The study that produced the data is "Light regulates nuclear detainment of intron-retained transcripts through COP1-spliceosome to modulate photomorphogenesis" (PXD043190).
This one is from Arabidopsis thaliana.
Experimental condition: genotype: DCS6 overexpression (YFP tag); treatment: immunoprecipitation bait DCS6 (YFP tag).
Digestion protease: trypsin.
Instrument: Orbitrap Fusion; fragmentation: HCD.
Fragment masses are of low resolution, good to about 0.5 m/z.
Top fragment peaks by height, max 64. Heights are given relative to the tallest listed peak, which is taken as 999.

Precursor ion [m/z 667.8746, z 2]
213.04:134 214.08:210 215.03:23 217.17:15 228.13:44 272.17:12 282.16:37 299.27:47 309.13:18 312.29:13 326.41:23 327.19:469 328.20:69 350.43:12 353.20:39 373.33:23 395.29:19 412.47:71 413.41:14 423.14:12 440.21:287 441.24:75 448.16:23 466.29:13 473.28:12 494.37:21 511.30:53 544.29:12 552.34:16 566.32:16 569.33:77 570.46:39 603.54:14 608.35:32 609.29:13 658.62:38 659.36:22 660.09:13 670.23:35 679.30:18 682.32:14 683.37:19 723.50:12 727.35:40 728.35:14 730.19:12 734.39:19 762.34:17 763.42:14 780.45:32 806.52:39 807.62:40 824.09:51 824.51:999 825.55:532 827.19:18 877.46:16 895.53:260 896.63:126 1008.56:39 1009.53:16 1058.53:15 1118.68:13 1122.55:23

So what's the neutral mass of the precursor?
The neutral mass is 1333.735 Da, from (m/z − 1.00728) × 2.

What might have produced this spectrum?
IVNLARQTYEK
How sure: 0.95
Alternative assignments: none

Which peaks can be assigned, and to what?
824.51 = y6 | 825.55 = y6+i | 327.19 = b3 | 440.21 = b4 | 895.53 = y7 | 213.04 = b2 | 441.24 = b4+i | 511.30 = b5 | 299.27 = a3 | 806.52 = y6-H2O | 1008.56 = y8 | 1122.55 = y9 | 448.16 = y7(2+) | 494.37 = b5-NH3 | 1009.53 = y8+i

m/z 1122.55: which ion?
That's y9 at m/z 1122.55, in other words the last 9 residues (NLARQTYEK), charge 1+.

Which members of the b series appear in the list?
b2, b3, b4 and b5.

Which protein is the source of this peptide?
Mitochondrial fission protein ELM1 (ELM1, Q93YN4), residues 133 to 143 (not unique: other genes encoding it, 1).